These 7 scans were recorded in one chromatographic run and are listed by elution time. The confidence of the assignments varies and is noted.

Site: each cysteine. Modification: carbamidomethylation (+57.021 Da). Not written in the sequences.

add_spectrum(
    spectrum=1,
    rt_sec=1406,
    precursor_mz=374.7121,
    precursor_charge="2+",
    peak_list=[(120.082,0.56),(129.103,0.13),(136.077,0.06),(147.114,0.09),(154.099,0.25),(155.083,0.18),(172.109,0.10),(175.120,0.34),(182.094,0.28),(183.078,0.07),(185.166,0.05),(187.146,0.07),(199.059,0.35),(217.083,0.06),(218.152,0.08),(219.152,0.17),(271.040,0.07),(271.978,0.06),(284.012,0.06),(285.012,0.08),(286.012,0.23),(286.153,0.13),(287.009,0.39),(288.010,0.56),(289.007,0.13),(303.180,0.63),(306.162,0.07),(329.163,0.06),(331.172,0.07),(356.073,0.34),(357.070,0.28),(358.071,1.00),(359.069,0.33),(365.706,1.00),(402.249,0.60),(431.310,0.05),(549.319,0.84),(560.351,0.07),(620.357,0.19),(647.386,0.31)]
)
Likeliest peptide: QAFVQR
Match confidence: 99%
Lower-ranked matches: -
From protein: Electrogenic aspartate/glutamate antiporter SLC25A13, mitochondrial (SLC25A13, Q9UJS0) | Residues: 165-170
Identified fragments: 365.706: precursor-H2O^2+, 549.319: y4, 303.180: y2, 402.249: y3, 120.082: immonium F, 175.120: y1, 182.094: b2-H2O, 620.357: y5, 286.153: y2-NH3, 172.109: a2, 183.078: b2-NH3, 329.163: b3-H2O

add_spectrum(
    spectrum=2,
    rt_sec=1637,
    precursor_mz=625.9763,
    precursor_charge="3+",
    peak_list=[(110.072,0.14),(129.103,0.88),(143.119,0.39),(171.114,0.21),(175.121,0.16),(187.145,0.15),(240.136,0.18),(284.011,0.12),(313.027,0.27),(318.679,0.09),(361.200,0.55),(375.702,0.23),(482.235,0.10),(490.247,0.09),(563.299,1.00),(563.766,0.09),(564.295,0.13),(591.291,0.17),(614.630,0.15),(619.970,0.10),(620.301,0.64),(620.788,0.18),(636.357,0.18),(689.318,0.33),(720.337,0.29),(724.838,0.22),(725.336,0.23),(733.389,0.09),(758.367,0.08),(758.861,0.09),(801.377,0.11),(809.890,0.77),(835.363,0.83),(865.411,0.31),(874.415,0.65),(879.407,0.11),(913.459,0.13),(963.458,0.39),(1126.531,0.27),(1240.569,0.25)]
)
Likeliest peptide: KEGIAHNYKN[Deamidated]ETEWR
Match confidence: 99%
Lower-ranked matches: -
From protein: Ectonucleotide pyrophosphatase/phosphodiesterase family member 7 (ENPP7, Q6UWV6) | Residues: 159-173
Identified fragments: 835.363: y6, 809.890: y13^2+, 874.415: y14^2+, 620.301: precursor-NH3^3+, 361.200: y2, 143.119: int. GI-CO, 963.458: y7, 689.318: y10^2+, 865.411: y14-H2O^2+, 720.337: y5, 1126.531: y8, 1240.569: y9, 725.336: y11^2+ isotope, 375.702: b7^2+, 724.838: y11^2+, 171.114: int. GI, 620.788: y9^2+, 636.357: b6, 240.136: b2-H2O, 591.291: y4, 175.121: y1, 110.072: immonium H, 913.459: b8, 801.377: y13-NH3^2+, 619.970: precursor-H2O^3+, 482.235: y7^2+, 318.679: b6^2+, 490.247: y3, 563.766: y8^2+, 758.367: b13^2+

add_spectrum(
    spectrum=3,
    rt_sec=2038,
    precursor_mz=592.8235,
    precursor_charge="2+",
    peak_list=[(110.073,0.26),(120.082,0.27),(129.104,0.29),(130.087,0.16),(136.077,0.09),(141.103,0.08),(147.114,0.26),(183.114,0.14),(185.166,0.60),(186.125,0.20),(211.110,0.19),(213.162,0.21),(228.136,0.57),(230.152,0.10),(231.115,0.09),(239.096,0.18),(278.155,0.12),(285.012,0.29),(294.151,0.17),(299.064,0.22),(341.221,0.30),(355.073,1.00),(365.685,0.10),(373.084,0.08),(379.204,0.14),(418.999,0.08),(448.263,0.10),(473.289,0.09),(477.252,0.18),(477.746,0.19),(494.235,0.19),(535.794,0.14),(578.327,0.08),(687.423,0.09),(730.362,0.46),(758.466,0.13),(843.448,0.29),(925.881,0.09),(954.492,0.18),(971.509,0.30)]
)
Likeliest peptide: LVQIHVDTMK picked at isotope +1
Match confidence: 90%
Lower-ranked matches: -
From protein: Deoxynucleoside triphosphate triphosphohydrolase SAMHD1 (SAMHD1, Q9Y3Z3) | Residues: 107-116
Identified fragments: 185.166: a2, 228.136: int. VQ, 730.362: y6, 971.509: y8, 341.221: b3, 129.104: y1-H2O, 843.448: y7, 147.114: y1, 110.073: immonium H, 213.162: b2, 477.746: y8-NH3^2+, 494.235: y4, 477.252: y8-H2O^2+, 130.087: y1-NH3, 379.204: y3, 535.794: y9^2+, 278.155: y2, 365.685: y6^2+

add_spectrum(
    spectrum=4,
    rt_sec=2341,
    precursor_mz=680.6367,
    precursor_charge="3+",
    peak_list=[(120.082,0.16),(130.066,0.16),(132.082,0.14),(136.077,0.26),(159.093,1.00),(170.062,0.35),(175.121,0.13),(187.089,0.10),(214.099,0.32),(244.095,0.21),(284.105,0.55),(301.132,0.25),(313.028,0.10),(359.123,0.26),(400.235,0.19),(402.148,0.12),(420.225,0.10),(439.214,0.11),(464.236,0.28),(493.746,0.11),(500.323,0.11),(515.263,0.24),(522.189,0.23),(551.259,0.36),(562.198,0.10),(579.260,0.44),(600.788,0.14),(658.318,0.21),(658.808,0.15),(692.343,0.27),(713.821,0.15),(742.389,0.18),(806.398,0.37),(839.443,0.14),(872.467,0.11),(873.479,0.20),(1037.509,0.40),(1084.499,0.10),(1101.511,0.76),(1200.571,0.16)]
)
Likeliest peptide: WNYDQDVDTPNLDAM[Oxidation]AR
Match confidence: 90%
Lower-ranked matches: -
From protein: Ectonucleotide pyrophosphatase/phosphodiesterase family member 7 (ENPP7, Q6UWV6) | Residues: 43-59
Identified fragments: 159.093: immonium W, 1101.511: y10-H2O, 284.105: b2-NH3, 579.260: y5, 806.398: y7, 551.259: y10-H2O^2+, 464.236: y4, 692.343: y6, 359.123: int. DQD, 136.077: immonium Y, 301.132: b2, 515.263: y5-CH4SO, 522.189: int. YDQD, 658.318: y12-H2O^2+, 244.095: int. DQ, 400.235: y4-CH4SO, 742.389: y7-CH4SO, 1200.571: y11-H2O, 658.808: y12-NH3^2+, 600.788: y11-H2O^2+, 839.443: y8-CH4SO, 175.121: y1, 493.746: y9-H2O^2+, 562.198: b4-NH3

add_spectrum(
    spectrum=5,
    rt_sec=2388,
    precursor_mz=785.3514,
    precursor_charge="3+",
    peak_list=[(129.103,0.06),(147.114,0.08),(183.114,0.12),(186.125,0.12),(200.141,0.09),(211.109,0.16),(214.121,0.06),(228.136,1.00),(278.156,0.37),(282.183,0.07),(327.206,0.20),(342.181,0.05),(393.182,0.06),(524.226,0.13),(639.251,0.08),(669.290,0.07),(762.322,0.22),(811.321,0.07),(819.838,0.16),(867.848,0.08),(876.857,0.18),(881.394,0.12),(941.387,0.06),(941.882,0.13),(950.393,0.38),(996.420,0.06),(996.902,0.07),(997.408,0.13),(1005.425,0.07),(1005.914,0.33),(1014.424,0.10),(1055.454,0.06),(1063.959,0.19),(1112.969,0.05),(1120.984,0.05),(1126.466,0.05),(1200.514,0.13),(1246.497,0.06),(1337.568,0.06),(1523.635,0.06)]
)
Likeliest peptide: INVQFNN[Deamidated]GEHGFDNKDMDMK
Match confidence: 98%
Lower-ranked matches: -
From protein: Ectonucleotide pyrophosphatase/phosphodiesterase family member 7 (ENPP7, Q6UWV6) | Residues: 344-363
Identified fragments: 228.136: b2, 950.393: y16^2+, 278.156: y2, 1005.914: y17-NH3^2+, 762.322: y13^2+, 327.206: b3, 1063.959: y18^2+, 876.857: y15^2+, 211.109: b2-NH3, 819.838: y14^2+, 941.882: y16-NH3^2+, 524.226: y4, 1200.514: y10, 186.125: int. NV-CO, 881.394: y7, 1014.424: y17^2+, 200.141: a2, 867.848: y15-H2O^2+, 639.251: y5, 147.114: y1, 811.321: y14-NH3^2+, 669.290: y11^2+, 1005.425: y17-H2O^2+, 393.182: y3, 996.420: y8, 941.387: y16-H2O^2+, 129.103: y1-H2O, 1523.635: y13, 1337.568: y11, 214.121: int. NV, 1055.454: y18-NH3^2+, 342.181: int. NVQ, 1120.984: y19^2+, 1126.466: y9-NH3

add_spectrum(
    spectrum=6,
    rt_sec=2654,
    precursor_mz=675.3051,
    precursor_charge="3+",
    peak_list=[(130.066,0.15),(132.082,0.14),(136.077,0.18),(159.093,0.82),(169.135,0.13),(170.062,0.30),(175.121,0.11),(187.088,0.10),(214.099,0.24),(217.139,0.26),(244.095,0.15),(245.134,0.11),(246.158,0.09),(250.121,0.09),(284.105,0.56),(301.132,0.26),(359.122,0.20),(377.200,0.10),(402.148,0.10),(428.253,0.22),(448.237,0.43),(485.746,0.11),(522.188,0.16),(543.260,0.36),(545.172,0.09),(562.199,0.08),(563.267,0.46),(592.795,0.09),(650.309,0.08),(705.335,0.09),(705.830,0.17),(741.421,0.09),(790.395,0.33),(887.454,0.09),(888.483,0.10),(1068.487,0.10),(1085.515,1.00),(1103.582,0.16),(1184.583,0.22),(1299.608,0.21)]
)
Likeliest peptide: WNYDQDVDTPNLDAMAR
Match confidence: 99%
Lower-ranked matches: -
From protein: Ectonucleotide pyrophosphatase/phosphodiesterase family member 7 (ENPP7, Q6UWV6) | Residues: 43-59
Identified fragments: 1085.515: y10-H2O, 159.093: immonium W, 284.105: b2-NH3, 563.267: y5, 448.237: y4, 543.260: y10-H2O^2+, 790.395: y7, 301.132: b2, 1184.583: y11-H2O, 1299.608: y12-H2O, 359.122: int. DQD, 136.077: immonium Y, 522.188: int. YDQD, 244.095: int. DQ, 175.121: y1, 485.746: y9-H2O^2+, 377.200: y3, 887.454: y8, 592.795: y11-H2O^2+, 246.158: y2, 562.199: b4-NH3, 650.309: y12-H2O^2+

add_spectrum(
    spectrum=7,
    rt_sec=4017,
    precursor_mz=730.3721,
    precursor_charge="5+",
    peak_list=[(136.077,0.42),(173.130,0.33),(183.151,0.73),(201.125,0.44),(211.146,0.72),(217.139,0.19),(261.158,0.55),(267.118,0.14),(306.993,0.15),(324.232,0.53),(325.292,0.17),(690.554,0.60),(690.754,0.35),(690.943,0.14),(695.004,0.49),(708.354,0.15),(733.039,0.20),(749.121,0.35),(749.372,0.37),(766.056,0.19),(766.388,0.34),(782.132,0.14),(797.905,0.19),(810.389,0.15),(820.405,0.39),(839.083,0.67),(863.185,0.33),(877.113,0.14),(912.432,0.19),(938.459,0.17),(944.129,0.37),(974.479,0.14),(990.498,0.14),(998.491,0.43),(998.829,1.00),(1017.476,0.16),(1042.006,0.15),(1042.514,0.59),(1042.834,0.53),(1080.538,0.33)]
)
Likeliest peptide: VTPLLMYSDLGYVIHGRINVQFNNGEHGFDNK
Match confidence: 60%
Lower-ranked matches: -
Identified fragments: 998.829: y26^3+ isotope, 839.083: y22^3+, 261.158: y2, 324.232: int. PLL, 695.004: y18^3+, 201.125: b2, 998.491: y26^3+, 136.077: immonium Y, 944.129: y25^3+, 173.130: a2, 1042.006: y18^2+

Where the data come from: In terms of species, the sample is from Homo sapiens. Enzymatic digestion was performed using trypsin. The data were collected using HCD fragmentation.